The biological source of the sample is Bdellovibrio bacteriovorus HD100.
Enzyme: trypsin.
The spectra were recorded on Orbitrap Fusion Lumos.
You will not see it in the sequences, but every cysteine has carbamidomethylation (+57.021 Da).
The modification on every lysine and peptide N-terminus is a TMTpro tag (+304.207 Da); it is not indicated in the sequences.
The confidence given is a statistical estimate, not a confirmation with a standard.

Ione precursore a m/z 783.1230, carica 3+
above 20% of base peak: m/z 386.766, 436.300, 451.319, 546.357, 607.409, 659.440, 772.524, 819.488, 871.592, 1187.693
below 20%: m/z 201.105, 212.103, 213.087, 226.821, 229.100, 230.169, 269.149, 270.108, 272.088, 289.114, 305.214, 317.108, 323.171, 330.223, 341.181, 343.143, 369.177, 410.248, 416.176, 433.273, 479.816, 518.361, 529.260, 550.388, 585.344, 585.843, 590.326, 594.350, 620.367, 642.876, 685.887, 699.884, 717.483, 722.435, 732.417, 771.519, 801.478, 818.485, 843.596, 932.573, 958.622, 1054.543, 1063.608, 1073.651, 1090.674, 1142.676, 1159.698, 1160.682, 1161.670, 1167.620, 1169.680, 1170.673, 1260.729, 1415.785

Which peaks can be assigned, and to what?
y1 451.319 | y2 550.388 | y3 607.409 | y4 722.435 | y5 819.488 | y5²⁺ 410.248 | y6 932.573 | y7 1063.608 | b2 433.273 | b3 546.357 | b4 659.440 | b5 772.524 | b6 871.592 | b7 958.622 | b8 1073.651 | b9 1187.693 | b11 1415.785 | y5-H2O 801.478 | b9-H2O 1169.680 | b9-NH3 1170.673 | a3 518.361 | a6 843.596 | a9 1159.698 | internal PM-CO 201.105 | internal NP 212.103 | internal PD 213.087 | internal PM 229.100 | internal PDG 270.108 | internal SDN 317.108 | internal NPM 343.143 | internal PDGV 369.177 | internal VSDN 416.176 | intact tag 305.214

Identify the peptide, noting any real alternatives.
{"GALLLVSDNPMIPDGVK": "firm, 99%"}

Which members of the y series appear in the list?
y1, y2, y3, y4, y5, y6 and y7.

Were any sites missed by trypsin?
No missed cleavages.

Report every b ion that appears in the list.
b2, b3, b4, b5, b6, b7, b8, b9 and b11.

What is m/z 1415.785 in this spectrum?
m/z 1415.785 = b11; the first 11 residues (GALLLVSDNPM), charge 1+.